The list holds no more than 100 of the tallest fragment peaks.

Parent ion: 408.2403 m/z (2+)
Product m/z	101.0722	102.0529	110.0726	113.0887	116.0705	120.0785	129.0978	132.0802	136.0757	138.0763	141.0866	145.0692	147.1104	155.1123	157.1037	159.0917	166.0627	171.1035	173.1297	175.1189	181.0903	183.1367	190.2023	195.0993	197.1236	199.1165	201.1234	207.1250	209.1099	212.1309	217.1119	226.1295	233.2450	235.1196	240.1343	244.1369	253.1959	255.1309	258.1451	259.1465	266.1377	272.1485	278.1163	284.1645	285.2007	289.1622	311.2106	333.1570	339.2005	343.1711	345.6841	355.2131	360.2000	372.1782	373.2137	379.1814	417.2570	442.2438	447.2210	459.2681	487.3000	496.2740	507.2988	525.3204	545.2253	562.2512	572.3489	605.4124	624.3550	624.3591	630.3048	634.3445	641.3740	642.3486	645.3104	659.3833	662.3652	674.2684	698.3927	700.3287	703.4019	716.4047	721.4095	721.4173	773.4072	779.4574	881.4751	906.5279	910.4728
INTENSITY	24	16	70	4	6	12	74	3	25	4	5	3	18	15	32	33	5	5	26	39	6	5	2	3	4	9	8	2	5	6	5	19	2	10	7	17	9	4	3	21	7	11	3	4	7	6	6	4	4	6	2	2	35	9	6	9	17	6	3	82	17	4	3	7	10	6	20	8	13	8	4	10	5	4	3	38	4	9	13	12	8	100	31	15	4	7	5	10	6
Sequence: VGSIVANR - confident, 99%
Molecular formula: C34H62N12O11 | Theoretical neutral mass: 814.4661 Da | Cleavages seen: 7 of 7
Assignments: [(175.1189, "y(1)"), (240.1343, "int GSI-H2O"), (258.1451, "int GSI"), (289.1622, "y(2)"), (339.2005, "b(4)-H2O"), (343.1711, "y(3)-NH3"), (360.2000, "y(3)"), (442.2438, "y(4)-NH3"), (459.2681, "y(4)"), (572.3489, "y(5)"), (659.3833, "y(6)"), (698.3927, "y(7)-H2O"), (716.4047, "y(7)")]

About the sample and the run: The proteins had been digested by trypsin.